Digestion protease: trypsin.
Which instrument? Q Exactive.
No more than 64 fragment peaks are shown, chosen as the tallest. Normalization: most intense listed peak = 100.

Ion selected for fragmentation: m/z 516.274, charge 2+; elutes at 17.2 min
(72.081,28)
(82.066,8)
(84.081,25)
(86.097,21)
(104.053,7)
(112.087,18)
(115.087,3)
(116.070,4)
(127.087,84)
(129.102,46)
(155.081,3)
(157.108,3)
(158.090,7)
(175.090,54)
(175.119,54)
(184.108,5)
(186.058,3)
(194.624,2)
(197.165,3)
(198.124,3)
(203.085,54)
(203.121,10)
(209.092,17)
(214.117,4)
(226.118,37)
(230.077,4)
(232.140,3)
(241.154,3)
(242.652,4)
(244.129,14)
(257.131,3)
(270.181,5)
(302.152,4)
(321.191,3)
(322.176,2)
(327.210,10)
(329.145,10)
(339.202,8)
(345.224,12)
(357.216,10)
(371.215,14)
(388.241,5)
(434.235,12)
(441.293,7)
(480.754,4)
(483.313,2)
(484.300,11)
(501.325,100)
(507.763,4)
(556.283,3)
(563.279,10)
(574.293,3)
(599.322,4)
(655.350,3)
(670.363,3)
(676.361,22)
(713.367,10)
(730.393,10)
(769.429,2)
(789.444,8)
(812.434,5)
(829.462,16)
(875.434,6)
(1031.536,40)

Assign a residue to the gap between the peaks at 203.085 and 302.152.
The gap amounts to 99.067; the matching residue is valine (V) at residue mass 99.068.

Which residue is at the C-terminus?
Arginine, symbol R.

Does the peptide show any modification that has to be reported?
No, nothing to report.

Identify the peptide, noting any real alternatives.
  AMVNDIGRR, 0.99

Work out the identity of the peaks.
y1 175.119
y3 388.241
y4 501.325
y6 730.393
y7 829.462
y8^2 480.754
b2 203.085
b3 302.152
y1-H2O 157.108
y1-NH3 158.090
y3-NH3 371.215
y4-H2O 483.313
y4-NH3 484.300
y4-NH3^2 242.652
y5-NH3 599.322
y6-NH3 713.367
y7-NH3 812.434
a2 175.090
p-NH3^2 507.763
p 1031.536
internal-VN 214.117
internal-ND 230.077
internal-VND 329.145
V immonium 72.081
L/I immonium 86.097
M immonium 104.053
R-NH3 immonium 112.087
Probably co-isolated: DKILETASR, 2+, precursor 516.79. Ions: b2 244.129, b3 357.216, y4 434.235, y5 563.279, y6 676.361, y7 789.444